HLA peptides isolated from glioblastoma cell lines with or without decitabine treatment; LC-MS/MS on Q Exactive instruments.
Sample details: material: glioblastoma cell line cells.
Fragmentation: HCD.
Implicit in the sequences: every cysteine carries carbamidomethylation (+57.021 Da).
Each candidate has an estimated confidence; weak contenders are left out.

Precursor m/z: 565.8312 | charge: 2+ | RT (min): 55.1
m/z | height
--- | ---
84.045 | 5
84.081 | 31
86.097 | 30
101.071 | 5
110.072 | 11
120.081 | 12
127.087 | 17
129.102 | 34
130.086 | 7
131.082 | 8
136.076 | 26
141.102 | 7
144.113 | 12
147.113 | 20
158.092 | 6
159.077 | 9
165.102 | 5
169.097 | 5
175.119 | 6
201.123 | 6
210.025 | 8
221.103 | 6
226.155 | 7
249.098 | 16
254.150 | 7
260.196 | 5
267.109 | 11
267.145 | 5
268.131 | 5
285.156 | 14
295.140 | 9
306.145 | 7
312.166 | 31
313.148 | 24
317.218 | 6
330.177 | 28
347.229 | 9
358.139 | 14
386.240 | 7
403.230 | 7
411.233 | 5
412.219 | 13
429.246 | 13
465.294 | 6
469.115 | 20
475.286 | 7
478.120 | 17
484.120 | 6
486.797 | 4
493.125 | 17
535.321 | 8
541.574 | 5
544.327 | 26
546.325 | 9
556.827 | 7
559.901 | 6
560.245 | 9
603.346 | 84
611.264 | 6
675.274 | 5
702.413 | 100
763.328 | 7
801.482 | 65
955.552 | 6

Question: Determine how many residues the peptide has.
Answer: 11 residues.

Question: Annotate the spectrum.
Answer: 147.11 is y(1), 260.20 is y(2), 347.23 is y(3), 475.29 is y(4), 546.33 is y(5), 603.35 is y(6), 702.41 is y(7), 801.48 is y(8), 465.29 is y(9)^2, 330.18 is b(3), 429.25 is b(4), 129.10 is y(1)-H2O, 130.09 is y(1)-NH3, 312.17 is b(3)-H2O, 313.15 is b(3)-NH3, 411.23 is b(4)-H2O, 412.22 is b(4)-NH3, 556.83 is prec-H2O^2, 201.12 is int SL, 84.05 is imm(Q-NH3), 84.08 is imm(K-NH3), 86.10 is imm(L/I), 101.07 is imm(Q)

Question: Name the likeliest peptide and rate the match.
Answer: [Carbamyl]-GTKVVGAQSLK (0.99)

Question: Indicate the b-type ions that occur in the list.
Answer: b3 and b4.